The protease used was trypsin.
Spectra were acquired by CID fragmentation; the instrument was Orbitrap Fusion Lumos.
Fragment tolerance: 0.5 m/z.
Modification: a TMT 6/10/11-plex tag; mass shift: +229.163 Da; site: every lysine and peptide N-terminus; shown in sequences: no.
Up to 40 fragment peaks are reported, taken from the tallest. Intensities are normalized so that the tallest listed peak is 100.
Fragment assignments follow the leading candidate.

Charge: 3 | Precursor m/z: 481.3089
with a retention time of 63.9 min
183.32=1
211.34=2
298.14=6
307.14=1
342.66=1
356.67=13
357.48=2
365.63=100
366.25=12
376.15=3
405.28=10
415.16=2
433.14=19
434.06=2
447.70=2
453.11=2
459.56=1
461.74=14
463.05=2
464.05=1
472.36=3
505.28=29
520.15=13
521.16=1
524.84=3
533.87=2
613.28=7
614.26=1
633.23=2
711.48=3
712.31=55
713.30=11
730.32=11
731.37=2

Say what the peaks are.
298.14 b5-H2O²⁺
356.67 b6²⁺ or y5-H2O²⁺
365.63 y5²⁺
376.15 y1
405.28 b7²⁺
433.14 y2
434.06 y2 isotope
461.74 b8²⁺
505.28 b9²⁺
520.15 y3
521.16 y3 isotope
524.84 b10-H2O²⁺
613.28 b5
614.26 b5 isotope
633.23 y4
712.31 b6
713.30 b6 isotope
730.32 y5
731.37 y5 isotope

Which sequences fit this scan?
AALGAVPISGK
Match probability: 0.99
Alternative assignments: none in contention

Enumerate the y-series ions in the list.
y1, y2, y3, y4 and y5.

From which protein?
Tyrosine-protein kinase ABL2 (ABL2, P42684), residues 1025 to 1035.